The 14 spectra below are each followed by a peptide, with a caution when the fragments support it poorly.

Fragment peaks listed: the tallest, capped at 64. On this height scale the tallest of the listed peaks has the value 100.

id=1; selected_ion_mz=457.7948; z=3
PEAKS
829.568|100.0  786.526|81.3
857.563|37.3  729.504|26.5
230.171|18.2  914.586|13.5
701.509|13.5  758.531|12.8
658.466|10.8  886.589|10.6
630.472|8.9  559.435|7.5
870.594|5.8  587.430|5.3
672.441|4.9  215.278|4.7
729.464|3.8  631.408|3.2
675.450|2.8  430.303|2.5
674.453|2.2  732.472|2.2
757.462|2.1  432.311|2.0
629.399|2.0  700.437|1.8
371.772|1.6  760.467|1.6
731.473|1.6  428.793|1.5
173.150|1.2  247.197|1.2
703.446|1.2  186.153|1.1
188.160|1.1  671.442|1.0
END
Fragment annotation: none
Putative peptide: none found

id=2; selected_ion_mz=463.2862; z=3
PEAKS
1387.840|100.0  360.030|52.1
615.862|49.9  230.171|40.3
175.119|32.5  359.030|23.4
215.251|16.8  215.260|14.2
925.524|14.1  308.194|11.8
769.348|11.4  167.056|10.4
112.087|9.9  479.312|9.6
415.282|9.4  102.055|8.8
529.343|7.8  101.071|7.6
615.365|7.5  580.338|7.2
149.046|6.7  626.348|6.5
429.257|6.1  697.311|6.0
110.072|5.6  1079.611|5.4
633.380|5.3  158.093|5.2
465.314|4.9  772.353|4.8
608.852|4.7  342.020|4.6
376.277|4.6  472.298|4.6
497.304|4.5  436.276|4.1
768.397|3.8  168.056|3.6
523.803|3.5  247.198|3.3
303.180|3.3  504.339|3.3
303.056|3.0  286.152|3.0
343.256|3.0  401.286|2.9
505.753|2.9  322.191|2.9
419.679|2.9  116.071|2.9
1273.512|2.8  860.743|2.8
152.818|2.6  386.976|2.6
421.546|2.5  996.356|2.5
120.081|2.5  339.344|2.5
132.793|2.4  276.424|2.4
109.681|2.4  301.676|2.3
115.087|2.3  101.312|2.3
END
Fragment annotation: 175.12 is y1; 303.18 is y2; 343.26 is b1; 472.30 is b2; 415.28 is b3 2+; 479.31 is b4 2+; 158.09 is y1-NH3; 286.15 is y2-NH3; 1387.84 is precursor; 101.07 is imm. Q; 102.06 is imm. E; 112.09 is imm. R-NH3; 230.17 is intact tag
Putative peptide: [TMT6plex]-LEK[TMT6plex]QQQR 90%
Chemical formula: C54[13C]8H108N16[15N]2O17 | Theoretical neutral mass: 1386.8349 Da | Cleavages seen: 6 of 6

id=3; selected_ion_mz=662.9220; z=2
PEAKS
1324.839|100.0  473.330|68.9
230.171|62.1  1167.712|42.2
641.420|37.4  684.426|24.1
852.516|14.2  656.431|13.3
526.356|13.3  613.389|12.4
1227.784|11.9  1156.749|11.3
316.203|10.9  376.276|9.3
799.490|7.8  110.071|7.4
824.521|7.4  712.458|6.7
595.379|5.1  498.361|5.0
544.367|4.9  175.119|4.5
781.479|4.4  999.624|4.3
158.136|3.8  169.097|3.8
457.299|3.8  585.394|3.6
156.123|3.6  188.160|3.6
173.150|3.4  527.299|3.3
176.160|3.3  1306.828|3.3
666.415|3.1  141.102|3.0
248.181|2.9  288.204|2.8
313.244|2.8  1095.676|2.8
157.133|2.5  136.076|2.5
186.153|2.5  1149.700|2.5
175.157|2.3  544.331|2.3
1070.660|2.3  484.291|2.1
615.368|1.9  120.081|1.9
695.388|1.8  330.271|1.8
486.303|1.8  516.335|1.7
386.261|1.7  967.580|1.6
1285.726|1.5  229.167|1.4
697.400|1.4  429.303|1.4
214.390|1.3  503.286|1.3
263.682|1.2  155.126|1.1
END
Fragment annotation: none
Putative peptide: no peptide assigned

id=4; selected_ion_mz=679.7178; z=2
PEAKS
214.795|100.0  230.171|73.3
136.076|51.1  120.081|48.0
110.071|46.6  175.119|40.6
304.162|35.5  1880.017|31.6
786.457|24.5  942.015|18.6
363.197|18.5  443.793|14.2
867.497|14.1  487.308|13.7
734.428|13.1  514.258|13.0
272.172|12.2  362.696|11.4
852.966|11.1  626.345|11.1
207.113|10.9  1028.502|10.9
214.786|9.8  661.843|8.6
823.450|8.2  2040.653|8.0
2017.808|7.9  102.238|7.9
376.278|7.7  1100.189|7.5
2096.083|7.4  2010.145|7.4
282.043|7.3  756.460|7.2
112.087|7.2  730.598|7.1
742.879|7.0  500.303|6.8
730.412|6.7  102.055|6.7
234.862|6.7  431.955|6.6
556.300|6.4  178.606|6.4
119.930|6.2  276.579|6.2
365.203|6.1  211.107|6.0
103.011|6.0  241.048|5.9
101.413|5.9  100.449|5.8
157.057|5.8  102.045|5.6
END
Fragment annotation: none
Putative peptide: unknown

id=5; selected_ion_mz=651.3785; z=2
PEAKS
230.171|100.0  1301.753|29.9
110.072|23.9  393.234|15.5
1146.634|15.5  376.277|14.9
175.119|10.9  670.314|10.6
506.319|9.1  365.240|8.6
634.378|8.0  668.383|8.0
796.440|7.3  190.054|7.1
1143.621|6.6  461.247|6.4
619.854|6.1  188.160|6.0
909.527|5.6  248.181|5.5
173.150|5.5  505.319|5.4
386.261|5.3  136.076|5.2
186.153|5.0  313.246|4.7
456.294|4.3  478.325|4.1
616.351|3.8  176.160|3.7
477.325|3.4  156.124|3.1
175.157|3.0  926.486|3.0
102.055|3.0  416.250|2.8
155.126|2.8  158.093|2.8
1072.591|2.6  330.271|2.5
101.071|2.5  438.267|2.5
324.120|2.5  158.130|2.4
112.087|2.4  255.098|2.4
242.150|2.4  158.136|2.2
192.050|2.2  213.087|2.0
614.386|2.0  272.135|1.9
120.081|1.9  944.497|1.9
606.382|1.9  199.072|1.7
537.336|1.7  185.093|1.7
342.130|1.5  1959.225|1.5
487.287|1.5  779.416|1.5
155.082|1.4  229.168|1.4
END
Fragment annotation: none
Putative peptide: not identified

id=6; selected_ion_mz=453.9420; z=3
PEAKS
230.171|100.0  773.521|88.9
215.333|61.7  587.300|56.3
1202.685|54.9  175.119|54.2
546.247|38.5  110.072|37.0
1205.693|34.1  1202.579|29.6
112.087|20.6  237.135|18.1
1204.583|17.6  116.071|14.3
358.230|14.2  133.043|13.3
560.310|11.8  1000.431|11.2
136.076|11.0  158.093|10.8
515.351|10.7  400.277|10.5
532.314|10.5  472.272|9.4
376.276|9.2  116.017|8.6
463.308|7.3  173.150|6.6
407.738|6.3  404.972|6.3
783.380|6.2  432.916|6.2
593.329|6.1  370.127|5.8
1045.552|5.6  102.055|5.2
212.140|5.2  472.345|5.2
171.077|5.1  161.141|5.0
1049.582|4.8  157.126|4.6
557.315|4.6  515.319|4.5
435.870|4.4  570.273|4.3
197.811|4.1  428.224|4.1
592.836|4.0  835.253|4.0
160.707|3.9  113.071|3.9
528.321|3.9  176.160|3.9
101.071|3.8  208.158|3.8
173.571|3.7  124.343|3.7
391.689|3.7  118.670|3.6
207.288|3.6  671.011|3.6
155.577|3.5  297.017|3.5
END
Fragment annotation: 175.12 is y1; 773.52 is y4; 358.23 is b1; 472.27 is b2; 587.30 is b3; 158.09 is y1-NH3; 515.35 is y2-NH3; 570.27 is b3-NH3; 101.07 is imm. Q; 112.09 is imm. R-NH3; 230.17 is intact tag
Putative peptide: [TMT6plex]-QNDLQK[TMT6plex]R 35%

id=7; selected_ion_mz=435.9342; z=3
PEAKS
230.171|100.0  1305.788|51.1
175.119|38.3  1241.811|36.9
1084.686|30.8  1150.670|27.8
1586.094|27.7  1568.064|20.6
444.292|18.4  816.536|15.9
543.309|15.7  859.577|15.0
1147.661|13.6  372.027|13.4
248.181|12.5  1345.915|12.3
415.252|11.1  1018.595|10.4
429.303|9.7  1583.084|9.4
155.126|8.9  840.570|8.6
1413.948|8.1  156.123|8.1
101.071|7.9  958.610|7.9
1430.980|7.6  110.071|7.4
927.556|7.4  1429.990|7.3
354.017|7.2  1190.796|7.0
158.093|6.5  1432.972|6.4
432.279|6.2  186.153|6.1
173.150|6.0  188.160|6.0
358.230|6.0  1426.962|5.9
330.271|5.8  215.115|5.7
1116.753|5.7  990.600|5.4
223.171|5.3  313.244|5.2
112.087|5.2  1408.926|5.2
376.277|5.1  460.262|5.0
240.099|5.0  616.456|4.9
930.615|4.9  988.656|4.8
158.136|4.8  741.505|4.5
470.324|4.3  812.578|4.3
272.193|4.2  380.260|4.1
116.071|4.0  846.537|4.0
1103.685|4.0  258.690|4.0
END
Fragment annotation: 175.12 is y1; 846.54 is y5; 460.26 is b2; 1018.60 is b5; 158.09 is y1-NH3; 358.23 is y4-NH3 2+; 415.25 is y5-NH3 2+; 990.60 is a5; 1305.79 is precursor; 112.09 is imm. R-NH3; 230.17 is intact tag
Putative peptide: [TMT6plex]-TENSK[TMT6plex]LR 30%

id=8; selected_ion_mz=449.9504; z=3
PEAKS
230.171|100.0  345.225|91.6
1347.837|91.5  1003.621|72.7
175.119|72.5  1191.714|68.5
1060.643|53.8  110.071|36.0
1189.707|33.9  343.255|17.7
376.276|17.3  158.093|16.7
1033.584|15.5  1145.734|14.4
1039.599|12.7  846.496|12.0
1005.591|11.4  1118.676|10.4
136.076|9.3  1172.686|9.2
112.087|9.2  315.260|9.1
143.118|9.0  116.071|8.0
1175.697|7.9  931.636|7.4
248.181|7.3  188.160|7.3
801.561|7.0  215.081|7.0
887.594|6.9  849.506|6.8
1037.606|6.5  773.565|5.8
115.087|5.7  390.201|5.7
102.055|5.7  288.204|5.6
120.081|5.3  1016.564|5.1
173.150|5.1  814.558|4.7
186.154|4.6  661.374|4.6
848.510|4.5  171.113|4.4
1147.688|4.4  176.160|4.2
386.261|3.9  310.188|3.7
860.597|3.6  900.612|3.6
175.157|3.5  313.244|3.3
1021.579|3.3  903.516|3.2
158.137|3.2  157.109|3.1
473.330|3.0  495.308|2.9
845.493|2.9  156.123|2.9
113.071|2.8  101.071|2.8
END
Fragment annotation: 175.12 is y1; 288.20 is y2; 345.23 is y3; 1005.59 is y7; 343.26 is b1; 801.56 is b3; 1003.62 is b5; 1060.64 is b6; 157.11 is y1-H2O; 158.09 is y1-NH3; 315.26 is a1; 773.57 is a3; 1347.84 is precursor; 661.37 is int TK[TMT6plex]SD; 112.09 is imm. R-NH3; 230.17 is intact tag
Putative peptide: [TMT6plex]-ITK[TMT6plex]SDGIR 70%

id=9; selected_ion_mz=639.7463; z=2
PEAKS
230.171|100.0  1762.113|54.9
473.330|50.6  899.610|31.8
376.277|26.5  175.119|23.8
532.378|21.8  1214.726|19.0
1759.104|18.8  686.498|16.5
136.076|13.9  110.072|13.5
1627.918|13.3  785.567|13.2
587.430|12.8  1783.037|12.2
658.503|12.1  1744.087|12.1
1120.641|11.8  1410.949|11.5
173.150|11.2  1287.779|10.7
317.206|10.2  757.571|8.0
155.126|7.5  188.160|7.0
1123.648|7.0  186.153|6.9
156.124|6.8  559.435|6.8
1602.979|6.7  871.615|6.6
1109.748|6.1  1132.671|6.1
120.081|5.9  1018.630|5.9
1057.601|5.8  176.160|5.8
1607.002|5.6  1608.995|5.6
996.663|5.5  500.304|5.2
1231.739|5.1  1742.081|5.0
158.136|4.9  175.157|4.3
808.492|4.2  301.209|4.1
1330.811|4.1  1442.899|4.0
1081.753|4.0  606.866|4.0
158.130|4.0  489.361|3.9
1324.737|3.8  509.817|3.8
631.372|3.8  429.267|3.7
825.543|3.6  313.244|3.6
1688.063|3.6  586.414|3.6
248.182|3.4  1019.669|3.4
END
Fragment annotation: none
Putative peptide: no confident match

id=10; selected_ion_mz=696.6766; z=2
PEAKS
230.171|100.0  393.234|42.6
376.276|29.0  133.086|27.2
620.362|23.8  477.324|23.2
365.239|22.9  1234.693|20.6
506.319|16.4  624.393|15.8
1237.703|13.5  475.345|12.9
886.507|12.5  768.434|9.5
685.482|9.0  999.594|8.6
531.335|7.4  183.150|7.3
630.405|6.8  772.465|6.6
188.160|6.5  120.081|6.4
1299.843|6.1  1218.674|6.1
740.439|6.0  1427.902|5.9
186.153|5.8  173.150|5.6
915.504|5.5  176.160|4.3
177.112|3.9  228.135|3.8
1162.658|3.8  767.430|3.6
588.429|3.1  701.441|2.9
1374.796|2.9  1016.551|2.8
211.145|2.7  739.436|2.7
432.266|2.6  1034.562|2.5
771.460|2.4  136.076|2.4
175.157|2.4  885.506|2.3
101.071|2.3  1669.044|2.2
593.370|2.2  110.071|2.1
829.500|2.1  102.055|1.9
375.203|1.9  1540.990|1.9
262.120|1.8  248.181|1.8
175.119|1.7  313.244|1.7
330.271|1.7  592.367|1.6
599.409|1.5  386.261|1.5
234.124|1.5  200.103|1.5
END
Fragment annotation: none
Putative peptide: no peptide assigned

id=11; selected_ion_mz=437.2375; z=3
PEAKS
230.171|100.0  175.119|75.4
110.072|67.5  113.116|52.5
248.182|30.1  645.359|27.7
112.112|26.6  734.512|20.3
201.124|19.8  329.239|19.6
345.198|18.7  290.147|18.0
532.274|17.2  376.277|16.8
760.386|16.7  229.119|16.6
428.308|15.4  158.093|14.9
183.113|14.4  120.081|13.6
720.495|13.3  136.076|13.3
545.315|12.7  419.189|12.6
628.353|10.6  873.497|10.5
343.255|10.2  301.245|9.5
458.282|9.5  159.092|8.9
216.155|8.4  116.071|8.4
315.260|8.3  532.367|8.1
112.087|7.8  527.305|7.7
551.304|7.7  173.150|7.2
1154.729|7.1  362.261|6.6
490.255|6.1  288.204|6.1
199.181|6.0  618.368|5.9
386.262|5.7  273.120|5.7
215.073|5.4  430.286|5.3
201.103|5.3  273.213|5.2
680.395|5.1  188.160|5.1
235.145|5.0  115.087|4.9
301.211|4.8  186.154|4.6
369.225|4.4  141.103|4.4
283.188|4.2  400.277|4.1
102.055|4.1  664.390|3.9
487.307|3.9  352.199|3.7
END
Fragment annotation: none
Putative peptide: none found

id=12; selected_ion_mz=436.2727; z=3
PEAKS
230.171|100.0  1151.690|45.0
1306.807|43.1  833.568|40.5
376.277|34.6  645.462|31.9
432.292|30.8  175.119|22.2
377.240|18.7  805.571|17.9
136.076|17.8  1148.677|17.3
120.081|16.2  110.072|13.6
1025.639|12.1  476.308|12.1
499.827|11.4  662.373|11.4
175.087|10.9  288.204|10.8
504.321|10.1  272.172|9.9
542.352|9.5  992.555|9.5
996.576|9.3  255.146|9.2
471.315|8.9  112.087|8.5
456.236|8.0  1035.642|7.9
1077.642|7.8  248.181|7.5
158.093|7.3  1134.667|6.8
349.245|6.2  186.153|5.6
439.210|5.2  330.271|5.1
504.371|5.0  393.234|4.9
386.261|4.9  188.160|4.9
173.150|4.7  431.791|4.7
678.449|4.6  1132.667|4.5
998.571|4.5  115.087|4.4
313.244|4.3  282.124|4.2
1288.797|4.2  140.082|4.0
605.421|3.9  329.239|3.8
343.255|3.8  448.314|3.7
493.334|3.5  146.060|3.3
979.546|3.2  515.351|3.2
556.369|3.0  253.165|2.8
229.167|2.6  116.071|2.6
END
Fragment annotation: none
Putative peptide: not identified

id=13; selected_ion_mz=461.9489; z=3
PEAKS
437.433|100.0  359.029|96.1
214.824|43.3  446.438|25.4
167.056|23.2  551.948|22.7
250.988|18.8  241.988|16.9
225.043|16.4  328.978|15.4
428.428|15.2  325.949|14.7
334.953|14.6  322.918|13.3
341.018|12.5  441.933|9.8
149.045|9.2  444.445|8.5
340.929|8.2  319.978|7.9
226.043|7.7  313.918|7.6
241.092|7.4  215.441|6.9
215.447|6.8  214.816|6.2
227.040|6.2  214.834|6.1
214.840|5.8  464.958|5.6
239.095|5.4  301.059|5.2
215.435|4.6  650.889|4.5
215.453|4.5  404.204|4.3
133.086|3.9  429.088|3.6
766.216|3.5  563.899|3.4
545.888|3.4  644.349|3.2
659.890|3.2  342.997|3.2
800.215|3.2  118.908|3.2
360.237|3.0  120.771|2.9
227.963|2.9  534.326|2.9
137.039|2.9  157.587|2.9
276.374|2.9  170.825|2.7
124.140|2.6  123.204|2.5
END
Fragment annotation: none
Putative peptide: unknown

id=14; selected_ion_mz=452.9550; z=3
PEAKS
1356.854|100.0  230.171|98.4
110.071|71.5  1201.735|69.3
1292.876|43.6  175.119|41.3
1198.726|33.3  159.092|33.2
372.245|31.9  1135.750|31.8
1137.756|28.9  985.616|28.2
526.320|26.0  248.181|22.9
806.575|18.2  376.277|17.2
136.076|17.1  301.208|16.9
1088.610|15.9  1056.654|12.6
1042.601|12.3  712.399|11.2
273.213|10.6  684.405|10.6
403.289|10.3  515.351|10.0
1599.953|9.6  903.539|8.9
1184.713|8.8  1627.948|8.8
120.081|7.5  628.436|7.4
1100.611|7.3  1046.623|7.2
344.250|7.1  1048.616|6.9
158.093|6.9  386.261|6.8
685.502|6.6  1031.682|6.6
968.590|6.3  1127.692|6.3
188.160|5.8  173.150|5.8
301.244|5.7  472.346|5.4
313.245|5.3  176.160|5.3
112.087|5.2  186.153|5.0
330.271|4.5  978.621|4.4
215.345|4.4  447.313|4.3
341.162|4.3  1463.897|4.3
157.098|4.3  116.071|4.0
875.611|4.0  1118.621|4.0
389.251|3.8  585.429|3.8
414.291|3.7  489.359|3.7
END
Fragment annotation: 175.12 is y1; 985.62 is y6; 1056.65 is y7; 301.21 is b1; 372.25 is b2; 526.32 is b4; 712.40 is b5; 158.09 is y1-NH3; 515.35 is y2-NH3; 628.44 is y3-NH3; 968.59 is y6-NH3; 273.21 is a1; 344.25 is a2; 684.41 is a5; 1356.85 is precursor; 341.16 is int PGW; 112.09 is imm. R-NH3; 159.09 is imm. W; 230.17 is intact tag
Putative peptide: [TMT6plex]-AAPGWLK[TMT6plex]R 90%
Chemical formula: C58[13C]8H107N15[15N]2O13 | Theoretical neutral mass: 1355.8443 Da | Cleavages seen: 5 of 7

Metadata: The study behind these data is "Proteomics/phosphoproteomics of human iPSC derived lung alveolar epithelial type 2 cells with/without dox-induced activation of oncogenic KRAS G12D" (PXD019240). Sampled organism(s): Homo sapiens. Digested with trypsin. The measurements were made on Q Exactive HF-X. Where isotope peaks gave a fragment's charge, it was converted to its singly charged m/z.